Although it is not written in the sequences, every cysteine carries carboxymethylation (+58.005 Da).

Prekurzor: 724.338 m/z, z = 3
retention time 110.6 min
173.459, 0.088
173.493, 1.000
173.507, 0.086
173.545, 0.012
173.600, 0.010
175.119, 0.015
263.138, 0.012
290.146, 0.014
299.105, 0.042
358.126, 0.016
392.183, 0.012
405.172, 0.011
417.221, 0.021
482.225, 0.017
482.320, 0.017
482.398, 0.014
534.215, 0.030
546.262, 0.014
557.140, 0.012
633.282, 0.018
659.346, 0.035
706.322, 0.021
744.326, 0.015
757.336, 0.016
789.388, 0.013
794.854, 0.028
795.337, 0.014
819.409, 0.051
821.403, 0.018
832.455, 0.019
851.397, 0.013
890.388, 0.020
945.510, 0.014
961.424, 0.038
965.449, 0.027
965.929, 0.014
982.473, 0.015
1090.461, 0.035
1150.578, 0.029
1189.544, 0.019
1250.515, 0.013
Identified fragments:
y1 +R	175.119
y2 +D	290.146
y3 +D	405.172
y4 +E	534.215
y5 +V	633.282
y7 +EQ	890.388
y8 +A	961.424
y9 +E	1090.461
y10 +V	1189.544
b6	706.322
b7 +I	819.409
b8 +Y	982.473
b8-NH3	965.449
Match: QM(+15.99)GFP(+15.99)LIYVEAEQVEDDR 70%

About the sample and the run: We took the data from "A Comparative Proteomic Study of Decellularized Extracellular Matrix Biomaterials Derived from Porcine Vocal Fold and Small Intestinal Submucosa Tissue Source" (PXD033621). Taxonomy: Sus scrofa. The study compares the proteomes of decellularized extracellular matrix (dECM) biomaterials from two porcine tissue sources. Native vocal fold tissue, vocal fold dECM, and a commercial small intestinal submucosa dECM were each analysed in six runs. The digestion used trypsin. Instrument used: Orbitrap Fusion.